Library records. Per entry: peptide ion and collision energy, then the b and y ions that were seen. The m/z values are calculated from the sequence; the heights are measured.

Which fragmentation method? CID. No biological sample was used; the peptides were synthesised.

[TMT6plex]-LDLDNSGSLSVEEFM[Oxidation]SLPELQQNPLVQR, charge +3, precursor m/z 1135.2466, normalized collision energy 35
1321.722 | 100 [y11]; 661.365 | 39 [y11²⁺]; 612.383 | 28 [y5]; 982.543 | 28 [y8]; 1330.705 | 27 [b11];
1144.605 | 23 [b9]; 854.484 | 18 [y7]; 726.426 | 17 [y6]; 1095.627 | 15 [y9]; 944.489 | 12 [b7];
1588.790 | 12 [b13]; 1231.637 | 11 [b10]; 1459.748 | 11 [b12]; 1359.674 | 8 [y24²⁺]; 800.435 | 7 [b5];
887.467 | 7 [b6]; 1037.517 | 7 [y17²⁺]; 1521.838 | 7 [y13]; 1031.521 | 6 [b8]; 1087.052 | 6 [y18²⁺];
1259.136 | 6 [y22²⁺]; 1735.859 | 6 [b14]; 717.907 | 5 [y12²⁺]; 834.941 | 5 [y14²⁺]; 908.475 | 5 [y15²⁺];
1224.670 | 5 [y10]; 686.392 | 4 [b4]; 1969.926 | 4 [b16]; 402.246 | 3 [y3]; 571.365 | 3 [b3];
972.996 | 3 [y16²⁺]; 1434.806 | 3 [y12]; 1531.243 | 3 [y27²⁺]; 1882.894 | 3 [b15]; 491.775 | 2 [y8²⁺];
515.330 | 2 [y4]; 1230.626 | 2 [y21²⁺]; 1417.187 | 2 [y25²⁺]; 1473.729 | 2 [y26²⁺]; 458.281 | 1 [b2];
1302.652 | 1 [y23²⁺]

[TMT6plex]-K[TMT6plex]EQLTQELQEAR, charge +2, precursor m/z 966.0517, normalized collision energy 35
843.477 | 100 [b10²⁺]; 658.385 | 97 [b7²⁺]; 1315.762 | 97 [b7]; 1344.675 | 82 [y11]; 716.471 | 81 [b2];
616.341 | 80 [y5]; 878.996 | 73 [b11²⁺]; 1215.633 | 73 [y10]; 778.956 | 69 [b9²⁺]; 587.428 | 68 [b1];
1685.947 | 66 [b10]; 714.927 | 62 [b8²⁺]; 844.529 | 56 [b3]; 1756.984 | 43 [b11]; 1186.720 | 41 [b6];
1087.574 | 34 [y9]; 1428.846 | 34 [b8]; 873.442 | 31 [y7]; 974.490 | 27 [y8]; 1058.661 | 24 [b5];
745.384 | 20 [y6]; 593.863 | 19 [b6²⁺]; 1556.905 | 18 [b9]; 503.257 | 11 [y4]; 375.199 | 3 [y3]

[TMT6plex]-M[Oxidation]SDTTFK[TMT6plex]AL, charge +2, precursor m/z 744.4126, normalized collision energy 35
909.561 | 100 [y6]; 678.865 | 44 [b8²⁺]; 579.265 | 38 [b3]; 643.347 | 29 [b7²⁺]; 1111.620 | 22 [y8];
707.465 | 12 [y4]; 560.397 | 10 [y3]; 1024.588 | 10 [y7]; 808.513 | 9 [y5]; 377.206 | 6 [b1];
680.312 | 4 [b4]; 781.360 | 3 [b5]; 928.428 | 3 [b6]; 464.238 | 2 [b2]

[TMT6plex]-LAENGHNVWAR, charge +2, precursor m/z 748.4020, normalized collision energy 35
1153.550 | 100 [y10]; 953.470 | 85 [y8]; 483.254 | 78 [b7²⁺]; 543.334 | 65 [b3]; 532.788 | 63 [b8²⁺];
343.254 | 49 [b1]; 1064.569 | 46 [b8]; 1082.513 | 44 [y9]; 661.346 | 41 [b10²⁺]; 965.500 | 39 [b7];
414.291 | 38 [b2]; 839.427 | 37 [y7]; 1321.685 | 36 [b10]; 714.398 | 32 [b5]; 657.377 | 31 [b4];
851.457 | 26 [b6]; 645.347 | 25 [y5]; 432.235 | 23 [y3]; 426.232 | 21 [b6²⁺]; 782.406 | 21 [y6];
531.304 | 15 [y4]; 625.828 | 15 [b9²⁺]; 1250.648 | 15 [b9]; 577.279 | 6 [y10²⁺]; 246.156 | 4 [y2];
477.239 | 2 [y8²⁺]; 541.760 | 2 [y9²⁺]

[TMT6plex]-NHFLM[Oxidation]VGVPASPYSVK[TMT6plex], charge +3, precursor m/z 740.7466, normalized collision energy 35
572.313 | 100 [b8²⁺]; 522.779 | 90 [b7²⁺]; 1077.614 | 77 [y8]; 539.311 | 75 [y8²⁺]; 822.492 | 53 [y5];
1143.618 | 49 [b8]; 699.874 | 34 [b11²⁺]; 444.734 | 23 [b5²⁺]; 656.358 | 18 [b10²⁺]; 494.268 | 16 [b6²⁺];
909.524 | 16 [y6]; 376.276 | 14 [y1]; 562.376 | 14 [y3]; 725.440 | 13 [y4]; 628.340 | 9 [b3];
411.750 | 7 [y5²⁺]; 455.266 | 7 [y6²⁺]; 475.344 | 6 [y2]; 481.272 | 6 [b2]; 873.448 | 6 [b14²⁺];
829.932 | 5 [b13²⁺]; 888.460 | 5 [b5]; 922.982 | 5 [b15²⁺]; 987.528 | 5 [b6]; 371.216 | 4 [b4²⁺];
620.839 | 4 [b9²⁺]; 939.013 | 4 [y15²⁺]; 980.561 | 4 [y7]; 490.784 | 3 [y7²⁺]; 588.845 | 3 [y9²⁺];
617.356 | 3 [y10²⁺]; 666.890 | 3 [y11²⁺]; 1044.550 | 3 [b7]; 314.674 | 2 [b3²⁺]; 796.950 | 2 [y13²⁺];
870.484 | 2 [y14²⁺]; 1233.704 | 2 [y10]; 1398.740 | 2 [b11]; 344.213 | 1 [b1]; 748.400 | 1 [b12²⁺];
1311.708 | 1 [b10]

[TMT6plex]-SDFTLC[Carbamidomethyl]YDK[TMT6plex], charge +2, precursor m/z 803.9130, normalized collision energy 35
376.276 | 100 [y1]; 1231.550 | 95 [b8]; 432.229 | 67 [b2]; 1175.597 | 61 [y7]; 793.429 | 32 [b5];
927.481 | 30 [y5]; 1028.528 | 30 [y6]; 814.397 | 24 [y4]; 953.460 | 22 [b6]; 654.366 | 20 [y3];
680.345 | 20 [b4]; 579.298 | 13 [b3]; 491.303 | 11 [y2]; 1116.523 | 11 [b7]; 1290.624 | 11 [y8];
317.202 | 8 [b1]; 514.768 | 3 [y6²⁺]; 645.815 | 3 [y8²⁺]; 588.302 | 1 [y7²⁺]

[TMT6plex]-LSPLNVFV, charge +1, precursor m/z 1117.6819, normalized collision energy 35
853.534 | 100 [b6]; 754.466 | 68 [b5]; 1000.603 | 67 [b7]; 430.286 | 18 [b2]; 640.423 | 14 [b4];
688.403 | 6 [y6]; 775.435 | 6 [y7]; 343.254 | 4 [b1]; 527.339 | 1 [b3]

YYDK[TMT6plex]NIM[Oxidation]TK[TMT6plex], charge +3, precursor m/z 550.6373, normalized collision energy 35
624.359 | 100 [y3]; 477.323 | 41 [y2]; 513.776 | 40 [b6²⁺]; 662.389 | 22 [y7²⁺]; 376.276 | 19 [y1];
587.294 | 19 [b7²⁺]; 799.419 | 11 [b4]; 442.161 | 10 [b3]; 457.234 | 10 [b5²⁺]; 369.225 | 8 [y4²⁺];
604.875 | 8 [y6²⁺]; 913.462 | 8 [b5]; 312.683 | 7 [y3²⁺]; 737.443 | 7 [y4]; 400.213 | 6 [b4²⁺];
637.818 | 6 [b8²⁺]; 327.134 | 4 [b2]; 426.247 | 4 [y5²⁺]; 851.486 | 2 [y5]; 1026.546 | 2 [b6];
743.921 | 1 [y8²⁺]

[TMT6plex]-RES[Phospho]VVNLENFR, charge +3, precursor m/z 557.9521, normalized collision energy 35
792.400 | 100 [y6]; 440.728 | 62 [b5²⁺]; 497.750 | 49 [b6²⁺]; 678.357 | 42 [y5]; 891.468 | 40 [y7];
618.813 | 28 [b8²⁺]; 436.230 | 23 [y3]; 565.273 | 23 [y4]; 341.660 | 19 [b3²⁺]; 495.772 | 19 [y8²⁺];
515.314 | 19 [b2]; 258.161 | 17 [b2²⁺]; 990.537 | 15 [y8]; 749.369 | 14 [b10²⁺]; 675.834 | 12 [b9²⁺];
193.639 | 7 [b1²⁺]; 175.119 | 6 [y1]; 322.187 | 6 [y2]; 386.271 | 5 [b1]; 643.792 | 4 [y10²⁺];
391.194 | 3 [b4²⁺]; 396.704 | 3 [y6²⁺]; 446.238 | 2 [y7²⁺]; 579.271 | 2 [y9²⁺]; 682.312 | 2 [b3];
781.381 | 2 [b4]; 880.449 | 2 [b5]; 1157.535 | 2 [y9]; 339.682 | 1 [y5²⁺]